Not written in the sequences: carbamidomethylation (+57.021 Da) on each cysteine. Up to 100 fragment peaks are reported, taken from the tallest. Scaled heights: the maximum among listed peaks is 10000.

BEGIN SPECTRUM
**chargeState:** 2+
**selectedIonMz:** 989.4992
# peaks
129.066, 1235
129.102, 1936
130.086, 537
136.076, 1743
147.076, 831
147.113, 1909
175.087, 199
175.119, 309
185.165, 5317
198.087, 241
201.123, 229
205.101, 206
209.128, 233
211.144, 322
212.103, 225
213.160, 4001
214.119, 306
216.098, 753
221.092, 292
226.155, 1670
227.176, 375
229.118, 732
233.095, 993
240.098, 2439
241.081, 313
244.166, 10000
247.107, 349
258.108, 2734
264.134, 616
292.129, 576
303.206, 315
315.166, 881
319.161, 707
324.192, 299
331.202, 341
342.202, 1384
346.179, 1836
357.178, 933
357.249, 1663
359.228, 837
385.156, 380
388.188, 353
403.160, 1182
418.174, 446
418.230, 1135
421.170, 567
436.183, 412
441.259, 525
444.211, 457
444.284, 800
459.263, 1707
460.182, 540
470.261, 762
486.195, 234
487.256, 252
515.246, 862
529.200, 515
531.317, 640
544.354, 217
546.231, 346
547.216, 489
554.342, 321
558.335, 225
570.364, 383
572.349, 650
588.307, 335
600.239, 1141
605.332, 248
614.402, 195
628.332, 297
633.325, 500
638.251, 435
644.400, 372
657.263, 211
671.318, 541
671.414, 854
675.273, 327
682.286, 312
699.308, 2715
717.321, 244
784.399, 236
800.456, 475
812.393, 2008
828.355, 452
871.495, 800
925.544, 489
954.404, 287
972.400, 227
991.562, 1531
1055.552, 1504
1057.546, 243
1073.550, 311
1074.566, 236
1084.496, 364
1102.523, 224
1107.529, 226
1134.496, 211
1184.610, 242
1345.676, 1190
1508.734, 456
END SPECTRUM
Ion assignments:
| m/z | ion |
|---|---|
| 147.113 | y1 |
| 244.166 | y2 |
| 357.249 | y3 |
| 570.364 | y5 |
| 671.414 | y6 |
| 800.456 | y7 |
| 871.495 | y8 |
| 1073.550 | y9 |
| 1345.676 | y12 |
| 1508.734 | y13 |
| 213.160 | b2 |
| 342.202 | b3 |
| 470.261 | b4 |
| 633.325 | b5 |
| 129.102 | y1-H2O |
| 130.086 | y1-NH3 |
| 226.155 | y2-H2O |
| 1055.552 | y9-H2O |
| 324.192 | b3-H2O |
| 185.165 | a2 |
| 605.332 | a5 |
| 198.087 | SQ-H2O internal |
| 201.123 | VE-CO internal |
| 211.144 | IP internal |
| 214.119 | NV internal |
| 216.098 | SQ internal |
| 221.092 | YG internal |
| 229.118 | VE internal |
| 240.098 | EQ-H2O internal |
| 258.108 | EQ internal |
| 264.134 | QY-CO internal |
| 292.129 | QY internal |
| 315.166 | TNV internal |
| 357.178 | VEQ internal |
| 403.160 | W[Oxidation]AE internal |
| 418.174 | SQW[Oxidation] internal |
| 421.170 | EQY internal |
| 436.183 | QYGS internal |
| 444.211 | ETNV internal |
| 136.076 | Y immonium |
Shortlist:
1) LVEQYGSQW[Oxidation]AETNVIPK | 0.90
Formula: C89H136N22O29; Theoretical neutral mass: 1976.9844 Da; Precursor error: -0.3 ppm; Explained intensity: 61%; Bond coverage: 12 of 16; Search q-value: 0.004; Observed mass: 1976.984 Da

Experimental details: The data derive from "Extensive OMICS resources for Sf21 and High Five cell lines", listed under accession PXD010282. Organisms in this study: Spodoptera frugiperda and Trichoplusia ni. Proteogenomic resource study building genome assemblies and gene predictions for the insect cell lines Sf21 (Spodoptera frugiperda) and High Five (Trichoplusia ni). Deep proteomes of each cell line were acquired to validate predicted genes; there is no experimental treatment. Recorded for this sample: strain: Sf21; material: cells; extract: tryptic peptides, high pH reversed-phase prefractionated; method: MaxQuant Andromeda peak list, HCD FTMS. Cleavage enzyme: trypsin. The software merged each recognised isotope cluster into one peak at charge 1.